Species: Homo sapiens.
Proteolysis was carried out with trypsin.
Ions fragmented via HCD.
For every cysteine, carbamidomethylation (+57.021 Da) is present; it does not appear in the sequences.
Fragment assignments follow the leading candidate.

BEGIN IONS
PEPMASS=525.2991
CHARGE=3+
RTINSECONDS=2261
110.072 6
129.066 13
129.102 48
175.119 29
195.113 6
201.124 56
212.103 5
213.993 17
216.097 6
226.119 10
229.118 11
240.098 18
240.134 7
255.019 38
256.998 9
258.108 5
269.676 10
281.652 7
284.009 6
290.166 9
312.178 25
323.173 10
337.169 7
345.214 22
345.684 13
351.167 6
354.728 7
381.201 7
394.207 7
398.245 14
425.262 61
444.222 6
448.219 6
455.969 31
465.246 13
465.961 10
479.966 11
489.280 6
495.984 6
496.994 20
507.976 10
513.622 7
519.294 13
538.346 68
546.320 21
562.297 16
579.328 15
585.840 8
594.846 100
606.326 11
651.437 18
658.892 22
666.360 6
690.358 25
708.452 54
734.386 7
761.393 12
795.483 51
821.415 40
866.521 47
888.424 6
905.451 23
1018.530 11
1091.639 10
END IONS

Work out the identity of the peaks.
imm(H) = 110.072, y1 = 175.119, PP internal = 195.113, ASG internal = 216.097, PQ internal = 226.119, b2-18 = 240.098, b2 = 258.108, y4(2+) = 269.676, b5-18(2+) = 281.652, y2 = 312.178, PPQ internal = 323.173, b6-18(2+) = 345.684, y6(2+) = 354.728, b7-18(2+) = 381.201, PPQA internal = 394.207, y7(2+) = 398.245, y3 = 425.262, b4-18 = 465.246, y9-17(2+) = 489.280, prec-18(3+) = 519.294, y4 = 538.346, y10(2+) = 546.320, b5-18 = 562.297, y11-18(2+) = 585.840, y11(2+) = 594.846, y5 = 651.437, y12(2+) = 658.892, b6-18 = 690.358, y6 = 708.452, b7-18 = 761.393, y7 = 795.483, y8 = 866.521, b9-18 = 905.451, b10-18 = 1018.530, y10 = 1091.639

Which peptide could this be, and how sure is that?
EQKPPQASGLLLHR
How sure: confident, 99%

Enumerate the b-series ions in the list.
b2.

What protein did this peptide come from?
NUAK family SNF1-like kinase 2 (NUAK2, Q9H093), residues 485 to 498.